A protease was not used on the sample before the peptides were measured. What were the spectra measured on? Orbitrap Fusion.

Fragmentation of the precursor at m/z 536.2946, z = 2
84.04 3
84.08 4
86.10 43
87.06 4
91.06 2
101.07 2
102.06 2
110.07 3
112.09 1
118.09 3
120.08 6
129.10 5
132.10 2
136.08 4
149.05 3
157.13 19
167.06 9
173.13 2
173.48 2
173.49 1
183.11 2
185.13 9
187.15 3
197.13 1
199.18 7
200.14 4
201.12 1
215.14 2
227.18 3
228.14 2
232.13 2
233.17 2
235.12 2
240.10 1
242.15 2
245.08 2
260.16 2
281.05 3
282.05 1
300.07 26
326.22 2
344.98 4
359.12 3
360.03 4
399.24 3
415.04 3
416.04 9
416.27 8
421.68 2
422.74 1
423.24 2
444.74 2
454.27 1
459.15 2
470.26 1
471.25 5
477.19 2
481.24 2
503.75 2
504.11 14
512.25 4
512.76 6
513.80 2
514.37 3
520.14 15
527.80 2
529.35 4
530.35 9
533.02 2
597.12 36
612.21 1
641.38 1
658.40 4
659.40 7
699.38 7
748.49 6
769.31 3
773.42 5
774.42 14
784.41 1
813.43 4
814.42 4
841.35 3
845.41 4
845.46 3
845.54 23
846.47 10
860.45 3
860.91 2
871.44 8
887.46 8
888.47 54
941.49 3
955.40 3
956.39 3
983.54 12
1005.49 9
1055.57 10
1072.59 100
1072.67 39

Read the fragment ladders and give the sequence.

Precursor m/z 536.2946, charge 2+, neutral mass 1070.575 Da.

Reading the y ions from the C-terminus, with water plus a proton (19.018) as the start:
y1 132.10: +113.08 = L/I
y2 260.16: +128.06 = Q
y3 416.27: +156.11 = R
y4 529.35: +113.08 = L/I
y5 658.40: +129.05 = E
y6 773.42: +115.02 = D
y7 887.46: +114.04 = N
Final y -> MH+: 184.12 = a gap that could be A + L/I

What the steps support is [184.12 Da]NDELRQL; they leave the rest open. Any L could be I.

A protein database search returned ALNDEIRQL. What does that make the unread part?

- AL: calculated 184.121, observed 184.12
Peptide mass: 1070.572 Da (calculated).

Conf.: 99%
Marked peaks:
- 84.04: immonium E-H2O
- 86.10: immonium L/I
- 87.06: immonium N
- 101.07: immonium Q
- 102.06: immonium E
- 112.09: immonium R-NH3
- 132.10: y1
- 157.13: a2
- 185.13: b2
- 242.15: y2-H2O
- 260.16: y2
- 399.24: y3-NH3
- 416.27: y3
- 529.35: y4
- 658.40: y5
- 773.42: y6
- 887.46: y7